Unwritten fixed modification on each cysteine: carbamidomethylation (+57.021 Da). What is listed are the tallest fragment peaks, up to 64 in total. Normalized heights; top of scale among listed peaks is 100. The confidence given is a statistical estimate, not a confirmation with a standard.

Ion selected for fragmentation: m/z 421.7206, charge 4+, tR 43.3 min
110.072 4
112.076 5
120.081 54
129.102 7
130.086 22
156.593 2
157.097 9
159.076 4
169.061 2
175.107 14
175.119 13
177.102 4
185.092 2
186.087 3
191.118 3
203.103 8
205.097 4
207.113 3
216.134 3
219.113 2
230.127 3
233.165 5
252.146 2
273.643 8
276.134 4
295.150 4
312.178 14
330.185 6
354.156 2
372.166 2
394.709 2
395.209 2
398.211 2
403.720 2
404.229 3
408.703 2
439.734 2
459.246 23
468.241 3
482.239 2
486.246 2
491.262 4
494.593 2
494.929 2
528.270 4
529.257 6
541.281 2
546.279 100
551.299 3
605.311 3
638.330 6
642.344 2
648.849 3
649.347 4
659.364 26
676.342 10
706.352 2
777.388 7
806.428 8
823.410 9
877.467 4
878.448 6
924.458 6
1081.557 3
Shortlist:
  TTGQSKGFAFISFHR (very high, 99%)
Molecular formula: C77H114N22O21; Precursor error: +0.2 ppm; Share of listed intensity explained: 74%; Protein's organism: Homo sapiens; Measured neutral mass: 1682.853 Da
Fragment matches:
110.072 4 imm. H
112.076 5 unknown
120.081 54 imm. F
129.102 7 unknown
130.086 22 unknown
156.593 2 y2²⁺
157.097 9 unknown
159.076 4 int. TG
169.061 2 unknown
175.107 14 a2
175.119 13 y1
177.102 4 int. GF-CO
185.092 2 b2-H2O
186.087 3 int. GQ
191.118 3 int. FA-CO
203.103 8 b2
205.097 4 int. GF
207.113 3 unknown
216.134 3 int. SK
219.113 2 int. FA
230.127 3 y3²⁺
233.165 5 unknown
252.146 2 unknown
273.643 8 y4²⁺
276.134 4 int. GFA
295.150 4 y2-NH3
312.178 14 y2
330.185 6 y5²⁺
354.156 2 int. SFH-H2O
372.166 2 int. SFH
394.709 2 unknown
395.209 2 y6-NH3²⁺
398.211 2 unknown
403.720 2 y6²⁺
404.229 3 int. KGFA
408.703 2 unknown
439.734 2 unknown
459.246 23 y3
468.241 3 unknown
482.239 2 unknown
486.246 2 unknown
491.262 4 unknown
494.593 2 y13³⁺
494.929 2 y13³⁺ M+1
528.270 4 y14³⁺
529.257 6 y4-NH3
541.281 2 y9²⁺
546.279 100 y4
551.299 3 unknown
605.311 3 unknown
638.330 6 unknown
642.344 2 unknown
648.849 3 y11²⁺
649.347 4 y11²⁺ M+1
659.364 26 y5
676.342 10 unknown
706.352 2 unknown
777.388 7 unknown
806.428 8 y6
823.410 9 unknown
877.467 4 y7
878.448 6 unknown
924.458 6 unknown
1081.557 3 y9

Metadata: Sample species: Homo sapiens. The sample was digested using trypsin. The data were collected using HCD fragmentation.